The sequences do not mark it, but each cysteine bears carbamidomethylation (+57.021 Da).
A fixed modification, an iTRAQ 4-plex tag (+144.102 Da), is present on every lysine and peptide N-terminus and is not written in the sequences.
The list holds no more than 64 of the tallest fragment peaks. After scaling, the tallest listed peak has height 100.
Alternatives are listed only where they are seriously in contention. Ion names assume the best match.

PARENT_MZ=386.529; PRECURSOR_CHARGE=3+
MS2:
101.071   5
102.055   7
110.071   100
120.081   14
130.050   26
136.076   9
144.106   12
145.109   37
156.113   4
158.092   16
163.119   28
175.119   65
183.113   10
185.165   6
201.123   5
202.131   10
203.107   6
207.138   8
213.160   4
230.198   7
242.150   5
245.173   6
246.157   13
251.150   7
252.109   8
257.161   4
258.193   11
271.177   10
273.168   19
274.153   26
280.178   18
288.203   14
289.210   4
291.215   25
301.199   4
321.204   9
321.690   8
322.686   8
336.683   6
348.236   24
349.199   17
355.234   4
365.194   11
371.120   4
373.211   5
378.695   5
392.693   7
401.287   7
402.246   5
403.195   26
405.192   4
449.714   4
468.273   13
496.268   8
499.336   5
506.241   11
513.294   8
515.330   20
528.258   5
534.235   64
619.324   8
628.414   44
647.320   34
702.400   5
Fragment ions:
  274.15 b1 +E
  403.20 b2 +E
  534.24 b3 +M
  647.32 b4 +I
  392.69 b5(2+) +H
  449.71 b6(2+) +N
  130.05 y1-NH3
  242.15 y2-H2O
  246.16 a1
  506.24 a3
  619.32 a4
  365.19 internal IHN
  101.07 immonium Q
  102.06 immonium E
  110.07 immonium H
  145.11 cleaved tag
Proposed peptide: EEMIHNLQ, good
Modified residues: only the fixed ones; Calculated monoisotopic mass: 1156.5668 Da; Matched intensity: 41%; Bonds covered: 6 of 7; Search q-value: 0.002; Observed mass: 1156.565 Da

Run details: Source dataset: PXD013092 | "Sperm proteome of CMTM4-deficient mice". The sample analysed here came from Mus musculus. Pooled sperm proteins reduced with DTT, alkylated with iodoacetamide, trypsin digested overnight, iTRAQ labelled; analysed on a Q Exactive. Experimental condition: material: sperm; itraq mix: Cmtm4 knockout and wild type. The digestion used trypsin. These spectra were measured on Q Exactive.